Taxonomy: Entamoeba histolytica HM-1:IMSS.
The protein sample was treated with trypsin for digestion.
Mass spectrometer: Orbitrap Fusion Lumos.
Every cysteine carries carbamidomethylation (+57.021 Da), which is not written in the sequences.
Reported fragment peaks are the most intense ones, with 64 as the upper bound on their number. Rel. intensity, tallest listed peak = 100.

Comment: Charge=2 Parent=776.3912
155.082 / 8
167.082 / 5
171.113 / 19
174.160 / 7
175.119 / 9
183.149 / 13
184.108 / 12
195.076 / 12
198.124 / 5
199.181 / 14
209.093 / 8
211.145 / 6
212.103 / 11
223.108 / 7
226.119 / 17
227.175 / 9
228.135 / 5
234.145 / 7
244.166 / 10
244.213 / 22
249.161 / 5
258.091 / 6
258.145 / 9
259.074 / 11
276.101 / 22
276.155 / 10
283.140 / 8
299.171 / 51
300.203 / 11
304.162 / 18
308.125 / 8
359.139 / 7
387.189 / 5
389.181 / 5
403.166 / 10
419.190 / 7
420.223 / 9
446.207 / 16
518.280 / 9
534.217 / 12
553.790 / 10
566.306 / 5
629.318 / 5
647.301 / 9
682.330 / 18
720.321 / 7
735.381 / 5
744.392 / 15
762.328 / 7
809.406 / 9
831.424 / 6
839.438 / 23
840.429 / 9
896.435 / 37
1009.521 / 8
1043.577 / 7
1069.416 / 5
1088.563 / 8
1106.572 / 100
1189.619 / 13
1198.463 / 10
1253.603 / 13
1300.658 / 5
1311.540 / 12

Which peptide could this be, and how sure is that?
{"AVQM(+15.99)PISYQLEEK": "99%"}

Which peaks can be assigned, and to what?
{"b2": 171.113, "int PI-CO": 183.149, "int PI": 211.145, "int VQ": 228.135, "y2-H2O": 258.145, "int QM(+15.99)": 276.101, "y2": 276.155, "b3": 299.171, "y3-H2O": 387.189, "b4": 446.207, "y4": 518.280, "y9²⁺": 553.790, "y5-NH3": 629.318, "y11-H2O²⁺": 682.330, "prec-CH4SO²⁺": 744.392, "y6": 809.406, "y7": 896.435, "y8": 1009.521, "y9-H2O": 1088.563, "y9": 1106.572, "y10": 1253.603}

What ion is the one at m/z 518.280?
The peak at m/z 518.280 comes from y4, that is, the last 4 residues (LEEK), charge 1+.

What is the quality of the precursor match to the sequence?
Theory gives m/z 776.3898; the error is then +1.8 ppm.